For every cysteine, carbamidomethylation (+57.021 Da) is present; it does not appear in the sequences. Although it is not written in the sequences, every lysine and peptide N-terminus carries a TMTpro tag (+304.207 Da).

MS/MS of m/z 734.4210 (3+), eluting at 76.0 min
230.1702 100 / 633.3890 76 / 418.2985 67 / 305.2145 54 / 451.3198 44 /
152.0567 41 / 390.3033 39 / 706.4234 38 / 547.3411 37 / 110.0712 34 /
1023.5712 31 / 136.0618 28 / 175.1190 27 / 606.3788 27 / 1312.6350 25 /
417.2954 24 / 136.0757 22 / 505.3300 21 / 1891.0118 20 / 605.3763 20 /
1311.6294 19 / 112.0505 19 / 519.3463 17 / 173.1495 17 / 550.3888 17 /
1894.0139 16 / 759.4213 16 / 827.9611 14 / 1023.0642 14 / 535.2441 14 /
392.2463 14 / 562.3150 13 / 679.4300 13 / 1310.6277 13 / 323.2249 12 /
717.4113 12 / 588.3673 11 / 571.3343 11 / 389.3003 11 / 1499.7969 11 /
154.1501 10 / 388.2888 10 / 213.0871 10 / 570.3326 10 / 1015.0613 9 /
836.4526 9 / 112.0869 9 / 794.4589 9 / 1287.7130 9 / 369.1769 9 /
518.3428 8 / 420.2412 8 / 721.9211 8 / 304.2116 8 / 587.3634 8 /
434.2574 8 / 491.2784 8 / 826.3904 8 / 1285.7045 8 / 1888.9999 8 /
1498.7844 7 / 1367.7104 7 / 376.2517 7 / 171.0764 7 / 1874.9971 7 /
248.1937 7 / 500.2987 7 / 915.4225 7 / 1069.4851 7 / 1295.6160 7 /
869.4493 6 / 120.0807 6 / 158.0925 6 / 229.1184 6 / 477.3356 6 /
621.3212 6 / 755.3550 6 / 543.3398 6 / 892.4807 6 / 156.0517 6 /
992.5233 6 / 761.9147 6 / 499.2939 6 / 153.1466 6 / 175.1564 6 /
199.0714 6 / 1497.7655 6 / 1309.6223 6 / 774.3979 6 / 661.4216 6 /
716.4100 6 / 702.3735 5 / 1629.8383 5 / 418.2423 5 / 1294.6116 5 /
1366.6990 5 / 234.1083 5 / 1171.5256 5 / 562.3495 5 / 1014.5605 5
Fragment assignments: {"y1+ +K": 451.32, "y2+ +V": 550.39, "y3+ +E": 679.43, "y4+ +D": 794.46, "y7++ +SEK": 721.92, "y9++ +PD": 827.96, "y10++ +E": 892.48, "b1+ +I": 418.30, "b2+ +E": 547.34, "b4+ +PD": 759.42, "b8++": 761.91, "y3-H2O+": 661.42, "y5-NH3++": 605.38, "a1+": 390.30, "a2+": 519.35, "tag ion": 305.21}
Candidate peptides:
1) IEPDSEKDEVK (99%)
PTMs: only the fixed ones; Molecular formula: C78[13C]21H164N16[15N]6O32; Theoretical neutral mass: 2200.2409 Da; Error: +0.1 ppm; Explained intensity: 25%; Bond coverage: 7 of 10; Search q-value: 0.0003; Order not fixed by the main ion series: P3-D4, S5-K7

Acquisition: The sample material stems from Homo sapiens. Enzyme used for proteolysis: trypsin. Spectra from Orbitrap Exploris 480, fragmentation method HCD.